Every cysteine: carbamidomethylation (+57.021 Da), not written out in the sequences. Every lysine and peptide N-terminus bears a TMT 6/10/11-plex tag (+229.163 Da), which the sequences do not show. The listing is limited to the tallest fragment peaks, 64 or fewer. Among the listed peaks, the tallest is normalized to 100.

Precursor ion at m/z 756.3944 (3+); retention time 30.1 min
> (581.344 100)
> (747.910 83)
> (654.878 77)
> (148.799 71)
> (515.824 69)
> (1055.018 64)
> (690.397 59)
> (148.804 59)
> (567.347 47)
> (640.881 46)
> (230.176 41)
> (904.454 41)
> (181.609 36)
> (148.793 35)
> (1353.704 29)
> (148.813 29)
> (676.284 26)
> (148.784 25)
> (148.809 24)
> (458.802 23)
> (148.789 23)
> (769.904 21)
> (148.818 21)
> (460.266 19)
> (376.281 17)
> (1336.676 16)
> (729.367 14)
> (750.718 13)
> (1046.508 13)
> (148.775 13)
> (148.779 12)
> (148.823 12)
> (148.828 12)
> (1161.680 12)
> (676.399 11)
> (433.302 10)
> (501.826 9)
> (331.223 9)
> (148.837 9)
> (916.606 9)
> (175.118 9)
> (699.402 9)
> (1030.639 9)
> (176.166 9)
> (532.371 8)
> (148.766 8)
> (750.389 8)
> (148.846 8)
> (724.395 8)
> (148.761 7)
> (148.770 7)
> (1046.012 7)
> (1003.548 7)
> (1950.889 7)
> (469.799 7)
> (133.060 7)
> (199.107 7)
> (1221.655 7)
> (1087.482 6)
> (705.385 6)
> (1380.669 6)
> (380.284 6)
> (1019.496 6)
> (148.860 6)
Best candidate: TEPGDENNQDISALVGK plus a sodium ion in place of a proton (+21.982 Da), site not determined
Confidence: weak
Lower-ranked matches: none in contention
Labelled peaks:
- b1, 331.22
- y1, 376.28
- y2, 433.30
- y7++, 458.80
- b2, 460.27
- y3, 532.37
- y11++, 705.39
- b5, 729.37
- prec-H2O+++, 750.39
- prec-NH3+++, 750.72
- y12++, 769.90
- y15++, 904.45
- y7, 916.61

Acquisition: Sample: Escherichia coli. Sample details: strain: DH5-alpha; material: cell lysate digest; medium: LB broth. Peptides were produced with trypsin as the protease. The peptide ions were fragmented by HCD; the mass spectrometer was Orbitrap Fusion.